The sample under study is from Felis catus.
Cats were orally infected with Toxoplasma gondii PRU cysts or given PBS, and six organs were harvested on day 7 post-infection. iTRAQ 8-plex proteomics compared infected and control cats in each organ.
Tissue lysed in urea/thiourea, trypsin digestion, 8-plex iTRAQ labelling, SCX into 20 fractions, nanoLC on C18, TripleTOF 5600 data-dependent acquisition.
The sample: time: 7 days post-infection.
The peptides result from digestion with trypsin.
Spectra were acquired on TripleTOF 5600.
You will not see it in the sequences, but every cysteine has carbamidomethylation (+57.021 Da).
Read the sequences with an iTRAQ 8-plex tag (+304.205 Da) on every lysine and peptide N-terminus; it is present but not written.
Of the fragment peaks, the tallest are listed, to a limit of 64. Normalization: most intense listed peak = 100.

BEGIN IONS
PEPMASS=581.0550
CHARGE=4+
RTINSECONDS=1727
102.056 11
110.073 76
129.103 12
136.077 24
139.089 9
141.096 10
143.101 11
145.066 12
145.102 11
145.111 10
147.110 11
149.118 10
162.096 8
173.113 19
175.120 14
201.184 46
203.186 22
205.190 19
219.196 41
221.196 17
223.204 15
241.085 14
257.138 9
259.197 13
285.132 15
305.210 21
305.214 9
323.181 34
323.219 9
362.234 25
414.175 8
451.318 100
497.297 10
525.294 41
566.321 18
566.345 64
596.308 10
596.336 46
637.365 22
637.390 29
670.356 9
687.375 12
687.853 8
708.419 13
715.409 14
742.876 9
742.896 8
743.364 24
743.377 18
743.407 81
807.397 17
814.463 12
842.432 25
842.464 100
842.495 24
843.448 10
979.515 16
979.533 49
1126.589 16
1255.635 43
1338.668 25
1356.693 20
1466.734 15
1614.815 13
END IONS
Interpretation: GYAFVHFETQEAADK (firm)
PTMs: only the fixed ones | Formula: C92[13C]14H157N25[15N]2O31 | Calculated monoisotopic mass: 2320.1949 Da | Cleavages seen: 14 of 14 | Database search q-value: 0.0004 | Observed mass: 2320.191 Da
Peak assignments:
* 102.056 = immonium E
* 110.073 = immonium H
* 136.077 = immonium Y
* 257.138 = internal-HF-CO
* 285.132 = internal-HF
* 305.214 = intact tag
* 362.234 = b(1)
* 414.175 = internal-HFE
* 451.318 = y(1)
* 497.297 = a(2)
* 525.294 = b(2)
* 566.345 = y(2)
* 596.336 = b(3)
* 637.390 = y(3)
* 708.419 = y(4)
* 715.409 = a(4)
* 742.876 = b(10)^2
* 743.407 = b(4)
* 807.397 = b(11)^2
* 842.464 = b(5)
* 979.533 = b(6)
* 1126.589 = b(7)
* 1255.635 = b(8)
* 1338.668 = b(9)-H2O
* 1356.693 = b(9)
* 1466.734 = b(10)-H2O